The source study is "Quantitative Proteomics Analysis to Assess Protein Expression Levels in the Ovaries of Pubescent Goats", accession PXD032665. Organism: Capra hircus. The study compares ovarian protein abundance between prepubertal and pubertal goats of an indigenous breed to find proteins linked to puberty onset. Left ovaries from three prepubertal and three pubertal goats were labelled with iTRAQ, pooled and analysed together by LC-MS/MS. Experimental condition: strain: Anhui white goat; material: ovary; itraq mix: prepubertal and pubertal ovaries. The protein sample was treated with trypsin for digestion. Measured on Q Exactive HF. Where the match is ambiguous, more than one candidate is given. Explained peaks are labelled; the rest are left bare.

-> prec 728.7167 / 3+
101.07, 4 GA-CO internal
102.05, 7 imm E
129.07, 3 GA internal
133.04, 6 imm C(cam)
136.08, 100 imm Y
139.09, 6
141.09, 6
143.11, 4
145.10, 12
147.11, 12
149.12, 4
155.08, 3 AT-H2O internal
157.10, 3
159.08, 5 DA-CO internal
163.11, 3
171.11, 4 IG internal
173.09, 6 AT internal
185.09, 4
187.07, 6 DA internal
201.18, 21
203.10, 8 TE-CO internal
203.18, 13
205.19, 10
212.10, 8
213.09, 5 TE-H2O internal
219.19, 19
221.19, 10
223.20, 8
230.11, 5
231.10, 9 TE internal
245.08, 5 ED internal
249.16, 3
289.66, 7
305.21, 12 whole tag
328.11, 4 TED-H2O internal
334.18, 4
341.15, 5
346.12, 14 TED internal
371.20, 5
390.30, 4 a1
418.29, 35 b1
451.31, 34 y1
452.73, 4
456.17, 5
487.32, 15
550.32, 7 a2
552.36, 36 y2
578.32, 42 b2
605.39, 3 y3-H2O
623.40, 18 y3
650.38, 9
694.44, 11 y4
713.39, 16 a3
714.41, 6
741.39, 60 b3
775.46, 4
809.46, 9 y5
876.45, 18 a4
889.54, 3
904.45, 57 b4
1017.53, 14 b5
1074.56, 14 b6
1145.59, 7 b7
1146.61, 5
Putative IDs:
1. (itraq8)-LC(cam)YYIGATEDAATK(itraq8) (very high)
Mods: an iTRAQ 8-plex tag on the N-terminus, carbamidomethylation on C2 and an iTRAQ 8-plex tag on K14
Theoretical neutral mass: 2183.1394 Da
Precursor mass error: -5.1 ppm
Intensity explained: 72%
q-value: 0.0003
Residues the ladder does not order: T8-E9